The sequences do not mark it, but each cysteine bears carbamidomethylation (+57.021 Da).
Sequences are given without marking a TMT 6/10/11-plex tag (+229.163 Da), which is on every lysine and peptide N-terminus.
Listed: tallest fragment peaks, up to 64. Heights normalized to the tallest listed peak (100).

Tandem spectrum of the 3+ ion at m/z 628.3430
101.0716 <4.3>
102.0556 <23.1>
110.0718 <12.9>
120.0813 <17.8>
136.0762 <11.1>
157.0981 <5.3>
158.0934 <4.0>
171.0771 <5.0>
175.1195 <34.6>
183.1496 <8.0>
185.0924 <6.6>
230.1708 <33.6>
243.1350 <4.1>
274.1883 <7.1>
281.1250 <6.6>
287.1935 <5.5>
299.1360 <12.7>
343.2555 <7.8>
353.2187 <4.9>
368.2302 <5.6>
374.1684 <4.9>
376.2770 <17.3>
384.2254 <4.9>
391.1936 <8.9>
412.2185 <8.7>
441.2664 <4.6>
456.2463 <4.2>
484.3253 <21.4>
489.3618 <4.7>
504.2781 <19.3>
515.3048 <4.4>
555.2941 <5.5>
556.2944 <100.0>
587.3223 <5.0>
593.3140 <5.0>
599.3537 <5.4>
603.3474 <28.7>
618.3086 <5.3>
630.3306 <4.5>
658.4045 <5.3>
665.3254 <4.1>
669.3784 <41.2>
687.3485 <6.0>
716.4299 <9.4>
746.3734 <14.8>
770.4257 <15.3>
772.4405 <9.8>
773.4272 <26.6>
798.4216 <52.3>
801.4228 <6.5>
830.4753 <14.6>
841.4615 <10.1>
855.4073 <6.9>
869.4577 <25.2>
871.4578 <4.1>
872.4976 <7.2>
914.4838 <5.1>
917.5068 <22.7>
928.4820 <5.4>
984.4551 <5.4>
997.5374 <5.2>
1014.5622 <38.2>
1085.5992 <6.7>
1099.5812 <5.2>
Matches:
1. GPGDLEAPSNLVISER: secure, 99%
Modified residues: only the fixed ones
Molecular formula: C78[13C]4H136N21[15N]O28
Calculated monoisotopic mass: 1881.9999 Da
Matched intensity: 66%
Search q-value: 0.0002
Source protein: Collagen alpha-1(XII) chain (COL12A1, Q99715)
Location: 1381-1396
Precursor neutral mass: 1882.007 Da
Peak annotations:
b4: 556.29
b6: 798.42
b5: 669.38
y9: 1014.56
y1: 175.12
intact tag: 230.17
y5: 603.35
b7: 869.46
imm(E): 102.06
y8: 917.51
y4: 504.28
a6: 770.43
y7: 830.48
internal PSN: 299.14
a7: 841.46
y6: 716.43
y3: 391.19
internal PSNL: 412.22
y10: 1085.60
internal PSN-H2O: 281.13
internal PS: 185.09
b1: 287.19
internal PS-CO: 157.10
y9-NH3: 997.54
y3-NH3: 374.17
b3: 441.27
internal LE: 243.14
y1-NH3: 158.09
Likely also present: FTDFDEVR, charge 2, m/z 629.32; its peaks: y2 274.19, b3 593.31, y5 665.33, b5 855.41, b6 984.46

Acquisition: The sample comes from Homo sapiens. Synovial tissue lysed in SDT buffer (SDS, Tris, DTT), trypsin digestion, TMT labelling, high pH reversed-phase fractionation into fractions, LC-MS/MS on Q Exactive. Recorded for this sample: run type: fraction series; material: synovial tissue; mixed groups: rheumatoid arthritis pools and osteoarthritis pools; extract: high pH reversed-phase peptide fraction. The protease used was trypsin. The instrument was Q Exactive, and the fragmentation method was HCD.